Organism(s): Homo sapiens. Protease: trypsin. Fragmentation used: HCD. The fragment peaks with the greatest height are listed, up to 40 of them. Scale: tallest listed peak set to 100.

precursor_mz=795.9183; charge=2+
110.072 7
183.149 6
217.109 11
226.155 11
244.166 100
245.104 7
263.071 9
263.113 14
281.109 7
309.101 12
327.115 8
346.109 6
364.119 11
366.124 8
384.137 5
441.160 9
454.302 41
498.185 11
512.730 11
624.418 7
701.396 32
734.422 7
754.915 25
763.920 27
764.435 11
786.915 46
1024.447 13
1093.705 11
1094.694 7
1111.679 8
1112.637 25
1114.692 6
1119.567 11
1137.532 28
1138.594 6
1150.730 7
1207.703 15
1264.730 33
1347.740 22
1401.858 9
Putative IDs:
1) [+42.0106]-M[+15.9949]HGGGPTVTAGLPLPK, probability 0.99
Modifications: acetylation on the N-terminus and oxidation on M1
Formula: C70H115N19O21S
Explained intensity: 68%
Protein: C-1-tetrahydrofolate synthase, cytoplasmic (MTHFD1, P11586)
Location: 706-721
Species: Homo sapiens
Residues the ladder does not order: P6-A10, P13-L14, P15-K16
Annotated peaks: 244.17 [y2 +PK] | 454.30 [y4 +PL] | 624.42 [y6 +GL] | 1207.70 [y13] | 1264.73 [y14 +G] | 701.40 [y15++ +H] | 327.12 [b2 +[+42.0106]-M[+15.9949]H] | 384.14 [b3 +G] | 441.16 [b4 +G] | 498.19 [b5 +G] | 1024.45 [b11] | 512.73 [b11++] | 1137.53 [b12 +L] | 226.16 [y2-H2O] | 263.11 [b2-CH4SO] | 309.10 [b2-H2O] | 366.12 [b3-H2O] | 763.92 [precursor-CH4SO++] | 786.92 [precursor-H2O++] | 110.07 [Imm-H]